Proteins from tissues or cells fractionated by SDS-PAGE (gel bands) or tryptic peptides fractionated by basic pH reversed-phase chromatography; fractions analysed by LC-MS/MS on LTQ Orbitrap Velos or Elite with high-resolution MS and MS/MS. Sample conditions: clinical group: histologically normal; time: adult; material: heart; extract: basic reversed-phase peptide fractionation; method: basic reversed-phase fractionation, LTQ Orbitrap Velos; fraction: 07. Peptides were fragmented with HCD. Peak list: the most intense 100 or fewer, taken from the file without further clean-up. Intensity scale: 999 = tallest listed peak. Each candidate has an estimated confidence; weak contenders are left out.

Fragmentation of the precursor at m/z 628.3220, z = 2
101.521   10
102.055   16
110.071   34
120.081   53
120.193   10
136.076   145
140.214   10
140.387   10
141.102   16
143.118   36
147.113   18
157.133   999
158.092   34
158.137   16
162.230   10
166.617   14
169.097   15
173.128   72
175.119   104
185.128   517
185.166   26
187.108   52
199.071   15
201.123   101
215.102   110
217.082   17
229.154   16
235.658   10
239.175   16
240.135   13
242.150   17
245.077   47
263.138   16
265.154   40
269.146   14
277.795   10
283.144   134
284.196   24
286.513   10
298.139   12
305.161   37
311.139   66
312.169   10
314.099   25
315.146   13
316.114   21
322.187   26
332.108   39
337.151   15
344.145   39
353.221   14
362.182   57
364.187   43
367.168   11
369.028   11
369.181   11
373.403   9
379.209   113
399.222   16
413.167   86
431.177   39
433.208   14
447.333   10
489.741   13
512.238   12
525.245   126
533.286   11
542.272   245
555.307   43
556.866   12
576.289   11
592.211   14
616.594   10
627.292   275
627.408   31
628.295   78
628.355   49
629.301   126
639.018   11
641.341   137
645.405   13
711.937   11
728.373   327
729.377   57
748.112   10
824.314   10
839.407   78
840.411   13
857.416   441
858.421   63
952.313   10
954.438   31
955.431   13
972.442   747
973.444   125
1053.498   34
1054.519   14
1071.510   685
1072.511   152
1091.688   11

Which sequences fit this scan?
AIVDESVYGFR
Conf.: very high, 99%

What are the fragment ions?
[(175.119, "y(1)"), (322.187, "y(2)"), (379.209, "y(3)"), (542.272, "y(4)"), (641.341, "y(5)"), (728.373, "y(6)"), (857.416, "y(7)"), (972.442, "y(8)"), (1071.510, "y(9)"), (185.128, "b(2)"), (284.196, "b(3)"), (399.222, "b(4)"), (158.092, "y(1)-NH3"), (305.161, "y(2)-NH3"), (362.182, "y(3)-NH3"), (525.245, "y(4)-NH3"), (839.407, "y(7)-H2O"), (954.438, "y(8)-H2O"), (1053.498, "y(9)-H2O"), (157.133, "a(2)"), (169.097, "internal SV-H2O"), (187.108, "internal SV"), (199.071, "internal ES-H2O"), (215.102, "internal VD"), (217.082, "internal ES"), (245.077, "internal DE"), (263.138, "internal VY"), (314.099, "internal DES-H2O"), (332.108, "internal DES"), (344.145, "internal VDE"), (431.177, "internal VDES"), (102.055, "imm. E"), (120.081, "imm. F"), (136.076, "imm. Y"), (158.137, "a(2) iso1"), (729.377, "y(6) iso1"), (840.411, "y(7)-H2O iso1"), (858.421, "y(7) iso1"), (973.444, "y(8) iso1"), (1072.511, "y(9) iso1")]

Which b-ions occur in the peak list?
b2, b3 and b4.